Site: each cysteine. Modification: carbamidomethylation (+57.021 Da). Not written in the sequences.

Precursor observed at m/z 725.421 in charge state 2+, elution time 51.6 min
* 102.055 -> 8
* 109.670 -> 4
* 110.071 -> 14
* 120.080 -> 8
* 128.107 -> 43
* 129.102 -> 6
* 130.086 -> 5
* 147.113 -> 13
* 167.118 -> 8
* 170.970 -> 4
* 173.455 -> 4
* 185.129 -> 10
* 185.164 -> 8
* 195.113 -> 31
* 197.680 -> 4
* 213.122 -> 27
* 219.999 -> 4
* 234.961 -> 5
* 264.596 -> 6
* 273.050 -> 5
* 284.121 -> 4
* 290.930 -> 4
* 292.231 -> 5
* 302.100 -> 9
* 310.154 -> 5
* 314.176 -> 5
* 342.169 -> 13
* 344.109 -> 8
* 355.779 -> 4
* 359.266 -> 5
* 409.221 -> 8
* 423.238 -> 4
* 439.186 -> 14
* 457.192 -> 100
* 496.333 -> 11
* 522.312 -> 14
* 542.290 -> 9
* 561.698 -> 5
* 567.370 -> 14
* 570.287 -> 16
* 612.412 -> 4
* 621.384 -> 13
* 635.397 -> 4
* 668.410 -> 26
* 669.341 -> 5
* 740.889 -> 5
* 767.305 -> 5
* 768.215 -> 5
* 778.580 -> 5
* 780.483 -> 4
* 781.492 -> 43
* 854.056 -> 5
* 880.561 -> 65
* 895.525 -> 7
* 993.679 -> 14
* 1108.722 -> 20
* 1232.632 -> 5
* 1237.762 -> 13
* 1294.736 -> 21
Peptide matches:
- (ac)-LGEDIVITAHVLK (confident)
Modifications: acetylation on the N-terminus
Intensity explained: 68%
From protein: Acyl-coenzyme A thioesterase 13 (ACOT13, Q9NPJ3)
Measured neutral mass: 1448.827 Da
Stretches of unproven order: A9-H10, V11-L12
Peak labels: 147.113 -> y1, 359.266 -> y3, 567.370 -> y5, 668.410 -> y6, 781.492 -> y7, 880.561 -> y8, 1294.736 -> y12, 213.122 -> b2, 342.169 -> b3, 457.192 -> b4, 570.287 -> b5, 669.341 -> b6, 129.102 -> y1-H2O, 130.086 -> y1-NH3, 195.113 -> b2-H2O, 439.186 -> b4-H2O, 128.107 -> a1, 185.129 -> a2, 314.176 -> a3, 302.100 -> GED internal, 310.154 -> TAH internal, 409.221 -> TAHV internal, 423.238 -> ITAH internal, 102.055 -> imm(E), 110.071 -> imm(H)

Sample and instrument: Species sampled: Homo sapiens. Digestion: trypsin. Note that fragmentation was by HCD.